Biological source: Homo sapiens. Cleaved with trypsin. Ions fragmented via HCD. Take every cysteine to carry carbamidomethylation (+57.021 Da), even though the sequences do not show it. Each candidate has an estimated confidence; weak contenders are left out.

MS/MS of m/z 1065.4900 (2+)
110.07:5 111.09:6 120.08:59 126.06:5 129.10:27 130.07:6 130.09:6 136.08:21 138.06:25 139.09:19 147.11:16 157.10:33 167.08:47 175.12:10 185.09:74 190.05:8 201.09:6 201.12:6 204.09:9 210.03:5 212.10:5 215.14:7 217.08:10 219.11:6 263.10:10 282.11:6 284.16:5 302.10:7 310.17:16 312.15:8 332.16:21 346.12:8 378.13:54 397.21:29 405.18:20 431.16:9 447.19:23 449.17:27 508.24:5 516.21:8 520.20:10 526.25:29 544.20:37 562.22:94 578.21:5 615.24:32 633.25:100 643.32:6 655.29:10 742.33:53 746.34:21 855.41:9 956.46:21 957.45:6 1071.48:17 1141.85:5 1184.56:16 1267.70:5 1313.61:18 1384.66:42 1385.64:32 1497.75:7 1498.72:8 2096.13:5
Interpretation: [+42.0106]-AAFDDAIAELDTLSEESYK, 99%
Mods: acetylation on the N-terminus
Formula: C93H140N20O37
Monoisotopic mass: 2128.9688 Da
Intensity explained: 81%
Bond coverage: 17 of 18
Annotated peaks: {"147.11": "y(1)", "310.17": "y(2)", "397.21": "y(3)", "526.25": "y(4)", "655.29": "y(5)", "742.33": "y(6)", "855.41": "y(7)", "956.46": "y(8)", "1071.48": "y(9)", "1184.56": "y(10)", "1313.61": "y(11)", "1384.66": "y(12)", "1497.75": "y(13)", "185.09": "b(2)", "332.16": "b(3)", "447.19": "b(4)", "562.22": "b(5)", "633.25": "b(6)", "746.34": "b(7)", "129.10": "y(1)-H2O", "130.09": "y(1)-NH3", "508.24": "y(4)-H2O", "167.08": "b(2)-H2O", "544.20": "b(5)-H2O", "615.24": "b(6)-H2O", "157.10": "a(2)", "201.09": "int(AE)", "201.12": "int(LS)", "215.14": "int(TL)", "217.08": "int(DT)", "219.11": "int(AF)", "263.10": "int(FD)", "302.10": "int(DDA)", "346.12": "int(SEE)", "378.13": "int(FDD)", "449.17": "int(AFDD)", "120.08": "imm. F", "136.08": "imm. Y"}